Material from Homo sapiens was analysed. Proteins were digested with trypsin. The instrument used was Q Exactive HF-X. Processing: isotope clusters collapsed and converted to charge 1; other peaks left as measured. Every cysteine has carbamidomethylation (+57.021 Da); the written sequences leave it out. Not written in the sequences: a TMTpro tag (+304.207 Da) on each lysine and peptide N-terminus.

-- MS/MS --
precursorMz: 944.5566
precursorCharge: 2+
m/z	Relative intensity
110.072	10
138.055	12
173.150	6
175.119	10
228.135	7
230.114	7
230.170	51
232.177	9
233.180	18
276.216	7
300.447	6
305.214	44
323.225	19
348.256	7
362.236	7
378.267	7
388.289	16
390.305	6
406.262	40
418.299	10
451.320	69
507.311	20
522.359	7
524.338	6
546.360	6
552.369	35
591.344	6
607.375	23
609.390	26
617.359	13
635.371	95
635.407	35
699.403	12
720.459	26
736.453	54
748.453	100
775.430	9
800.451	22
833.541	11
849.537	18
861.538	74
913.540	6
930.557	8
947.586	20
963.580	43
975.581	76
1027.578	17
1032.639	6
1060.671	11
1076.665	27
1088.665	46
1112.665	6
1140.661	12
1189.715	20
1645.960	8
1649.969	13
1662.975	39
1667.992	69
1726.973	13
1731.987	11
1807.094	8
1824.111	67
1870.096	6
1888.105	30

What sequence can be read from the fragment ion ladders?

At charge 2+, a precursor m/z of 944.5566 gives a neutral mass of 1887.099 Da.

y fragments, read from the C-terminus, starting with one water and one proton (19.018):
y1 451.320: +432.302 = K(+304.21)
y2 552.369: +101.049 = T
y3 699.403: +147.034 = M(+15.99)
y4 800.451: +101.048 = T
y5 913.540: +113.089 = L/I
y6 1027.578: +114.038 = N
y7 1140.661: +113.083 = L/I
Subtracting the last y ion from MH+: 747.44 = an unassigned stretch

b series (read from the N-terminus; start 1.007, a proton):
b1 406.262: +405.255 = T with the terminal +304.21
b2 507.311: +101.049 = T
b3 635.371: +128.060 = Q
b4 748.453: +113.082 = L/I
b5 861.538: +113.085 = L/I
b6 975.581: +114.043 = N
b7 1088.665: +113.084 = L/I
b8 1189.715: +101.050 = T
From: last b ion; to: whole peptide (MH+ - H2O); difference: 680.38 = an unassigned stretch

The sequence assigned to this spectrum is TTQIINITM(+15.99)TK, and its computed mass is 1887.100 Da. Telling L from I takes more than these masses.

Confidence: 0.99
Peak labels: y_1+ (451.32), y_2+ (552.37), y_3+ (699.40), y_4+ (800.45), y_5+ (913.54), y_6+ (1027.58), y_7+ (1140.66), b_1+ (406.26), b_2+ (507.31), b_3+ (635.37), b_4+ (748.45), b_5+ (861.54), b_6+ (975.58), b_7+ (1088.67), b_8+ (1189.72), y_3-CH4SO+ (635.41), y_4-CH4SO+ (736.45), y_5-CH4SO+ (849.54), y_6-CH4SO+ (963.58), y_7-CH4SO+ (1076.67), b_3-H2O+ (617.36), a_1+ (378.27), a_3+ (607.38), a_4+ (720.46), a_5+ (833.54), a_6+ (947.59), a_7+ (1060.67), prec+ (1888.11), int. IN (228.14), int. TQ (230.11), tag ion (305.21)